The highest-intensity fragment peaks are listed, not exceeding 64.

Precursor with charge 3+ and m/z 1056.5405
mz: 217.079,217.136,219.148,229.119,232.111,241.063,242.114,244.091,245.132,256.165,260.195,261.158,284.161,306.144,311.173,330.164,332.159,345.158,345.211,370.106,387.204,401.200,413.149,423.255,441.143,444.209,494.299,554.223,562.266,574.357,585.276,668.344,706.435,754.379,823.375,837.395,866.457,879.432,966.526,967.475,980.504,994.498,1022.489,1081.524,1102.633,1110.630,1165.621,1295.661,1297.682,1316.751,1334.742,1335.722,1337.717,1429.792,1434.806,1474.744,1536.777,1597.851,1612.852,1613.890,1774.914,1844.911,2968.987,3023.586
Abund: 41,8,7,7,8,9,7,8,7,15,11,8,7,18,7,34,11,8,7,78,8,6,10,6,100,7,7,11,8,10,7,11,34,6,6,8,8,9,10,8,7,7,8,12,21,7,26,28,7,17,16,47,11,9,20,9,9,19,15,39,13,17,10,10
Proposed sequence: SELAC[Carbamidomethyl]VYAALMLADDDIDVTADKINTVLK
P(correct): 90%
Lower-ranked matches: n/a
Formula: C137H227N33O48S2
Calculated mass: 3166.5778 Da
Precursor error: +6.9 ppm
Explained intensity: 26%
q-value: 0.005
Protein's organism: Schistosoma mansoni
Precursor neutral mass: 3166.600 Da
Order taken from the database: S1-E2, C5-Y7, A8-A13, D18-V19, T20-I24, N25-V27, L28-K29
Explained peaks: 217.079 [b2], 256.165 [internal AAL], 260.195 [y2], 306.144 [internal YAA], 330.164 [b3], 345.158 [internal LAC[Carbamidomethyl]], 387.204 [internal AALM], 401.200 [b4], 574.357 [y5], 823.375 [b7], 879.432 [y16-NH3²⁺], 1102.633 [y10], 1295.661 [y24-NH3²⁺], 1316.751 [y12], 1429.792 [y13], 1774.914 [y16]

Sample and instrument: Species sampled: Schistosoma mansoni. Recorded for this sample: material: male head; time: adult, 45 days after mouse infection; sex: male. The protease used was trypsin.